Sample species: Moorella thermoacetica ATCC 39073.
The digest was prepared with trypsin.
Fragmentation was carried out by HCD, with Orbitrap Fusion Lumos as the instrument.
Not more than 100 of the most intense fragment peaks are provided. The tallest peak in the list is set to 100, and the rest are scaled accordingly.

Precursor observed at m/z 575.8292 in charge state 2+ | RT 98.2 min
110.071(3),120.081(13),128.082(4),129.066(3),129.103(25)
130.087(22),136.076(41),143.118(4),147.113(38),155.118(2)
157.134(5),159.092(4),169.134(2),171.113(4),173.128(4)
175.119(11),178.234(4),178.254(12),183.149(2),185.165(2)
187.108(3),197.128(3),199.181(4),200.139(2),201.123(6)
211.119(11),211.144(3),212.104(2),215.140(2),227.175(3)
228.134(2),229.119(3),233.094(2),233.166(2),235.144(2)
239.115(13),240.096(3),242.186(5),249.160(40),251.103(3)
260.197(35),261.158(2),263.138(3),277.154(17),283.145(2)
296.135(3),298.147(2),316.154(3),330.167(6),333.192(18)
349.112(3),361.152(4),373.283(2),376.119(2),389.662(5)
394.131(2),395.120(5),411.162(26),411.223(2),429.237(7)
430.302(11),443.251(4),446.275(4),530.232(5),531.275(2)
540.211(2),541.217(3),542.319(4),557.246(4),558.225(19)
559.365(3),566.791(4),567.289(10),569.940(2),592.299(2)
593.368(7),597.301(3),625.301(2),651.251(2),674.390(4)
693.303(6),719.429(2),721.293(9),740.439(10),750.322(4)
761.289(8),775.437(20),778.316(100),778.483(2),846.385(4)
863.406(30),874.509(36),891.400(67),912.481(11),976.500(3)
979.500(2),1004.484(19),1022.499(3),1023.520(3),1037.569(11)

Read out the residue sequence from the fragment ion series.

Precursor: m/z 575.8292; charge: 2+; neutral mass: 1149.644 Da.

y ladder, read from the C-terminal end, beginning with water plus a proton (19.018):
y1 147.113: +128.095 = K
y2 333.192: +186.079 = W
y3 446.275: +113.083 = L/I
y4 559.365: +113.090 = L/I
y5 674.390: +115.025 = D
y6 775.437: +101.047 = T
y7 874.509: +99.072 = V
y8 1037.569: +163.060 = Y
Step from the last y ion to MH+: 113.08 = L/I

For the b series, read from the N-terminus and start from a proton (1.007):
b2 277.154: +276.147 = a gap that fits L/I + Y (order open)
b? 592.299: +315.145 = a stretch of undetermined residues

So the match is LYVTDLIWK, and its mass works out to 1149.643 Da. The masses do not tell L from I, so that choice is not read from the ladders.

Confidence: secure
What each peak is: y1-H2O (129.103); y1-NH3 (130.087); Imm-Y (136.076); y1 (147.113); Imm-W (159.092); a2 (249.160); b2 (277.154); int VTD (316.154); int TDL (330.167); y2 (333.192); int VTDL (429.237); int TDLI (443.251); y3 (446.275); y4 (559.365); b5 (592.299); y5 (674.390); y6 (775.437); y7 (874.509); y8 (1037.569)